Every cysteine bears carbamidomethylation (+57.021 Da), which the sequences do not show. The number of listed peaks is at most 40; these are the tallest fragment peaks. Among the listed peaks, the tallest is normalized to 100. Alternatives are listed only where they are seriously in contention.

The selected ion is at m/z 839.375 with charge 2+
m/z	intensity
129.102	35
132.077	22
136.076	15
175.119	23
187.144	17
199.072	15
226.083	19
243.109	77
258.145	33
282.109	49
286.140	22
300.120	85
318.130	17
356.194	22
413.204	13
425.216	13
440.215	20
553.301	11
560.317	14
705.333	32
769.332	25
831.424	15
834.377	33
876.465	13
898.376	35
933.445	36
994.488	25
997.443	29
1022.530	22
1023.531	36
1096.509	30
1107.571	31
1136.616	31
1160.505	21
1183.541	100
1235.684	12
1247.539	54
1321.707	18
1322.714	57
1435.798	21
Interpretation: DTTISYVEGM(+15.99)QFDR, 99%
Formula: C71H108N18O27S
Calculated monoisotopic mass: 1676.7352 Da
Share of listed intensity explained: 49%
Residues whose order the peaks leave open: D1-T3, G9-D13
Interpreted peaks:
| m/z | ion |
|---|---|
| 136.08 | immonium Y |
| 175.12 | y1 |
| 199.07 | b2-H2O |
| 286.14 | internal VEG |
| 300.12 | b3-H2O |
| 318.13 | b3 |
| 413.20 | b4-H2O |
| 705.33 | y6-CH4SO |
| 769.33 | y6 |
| 834.38 | y7-CH4SO |
| 898.38 | y7 |
| 933.45 | y8-CH4SO |
| 997.44 | y8 |
| 1096.51 | y9-CH4SO |
| 1160.51 | y9 |
| 1183.54 | y10-CH4SO |
| 1247.54 | y10 |

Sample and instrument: Species of origin: Borreliella burgdorferi.